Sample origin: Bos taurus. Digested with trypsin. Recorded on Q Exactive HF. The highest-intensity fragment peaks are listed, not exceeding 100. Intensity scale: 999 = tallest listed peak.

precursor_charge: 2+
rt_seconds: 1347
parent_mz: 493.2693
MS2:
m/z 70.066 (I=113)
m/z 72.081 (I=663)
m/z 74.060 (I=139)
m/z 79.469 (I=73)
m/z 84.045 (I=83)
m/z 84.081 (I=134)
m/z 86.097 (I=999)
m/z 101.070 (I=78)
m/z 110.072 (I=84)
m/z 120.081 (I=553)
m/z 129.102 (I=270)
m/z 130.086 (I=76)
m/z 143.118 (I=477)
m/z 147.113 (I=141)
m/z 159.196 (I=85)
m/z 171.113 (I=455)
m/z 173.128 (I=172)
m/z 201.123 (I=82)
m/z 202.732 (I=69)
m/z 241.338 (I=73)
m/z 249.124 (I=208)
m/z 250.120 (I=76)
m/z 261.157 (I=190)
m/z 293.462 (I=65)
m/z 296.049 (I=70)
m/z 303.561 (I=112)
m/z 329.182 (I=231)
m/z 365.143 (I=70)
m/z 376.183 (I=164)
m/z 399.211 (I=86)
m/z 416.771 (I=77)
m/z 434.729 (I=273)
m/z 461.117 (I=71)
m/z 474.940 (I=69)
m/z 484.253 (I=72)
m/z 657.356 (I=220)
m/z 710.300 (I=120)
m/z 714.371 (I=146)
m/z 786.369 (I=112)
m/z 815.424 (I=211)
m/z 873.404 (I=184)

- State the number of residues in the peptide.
  The peptide has 10 residues.

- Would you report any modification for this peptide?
  The answer is no.

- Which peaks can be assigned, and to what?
  70.066 = immonium P; 72.081 = immonium V; 74.060 = immonium T; 84.081 = immonium K-NH3; 86.097 = immonium L/I; 129.102 = y1-H2O; 130.086 = y1-NH3; 143.118 = a2; 147.113 = y1; 171.113 = b2; 261.157 = y2; 329.182 = b4; 376.183 = y3; 399.211 = y8-H2O^2; 434.729 = y9-H2O^2; 657.356 = y6; 714.371 = y7; 815.424 = y8

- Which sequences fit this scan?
  VATGPALDNK, probability 99%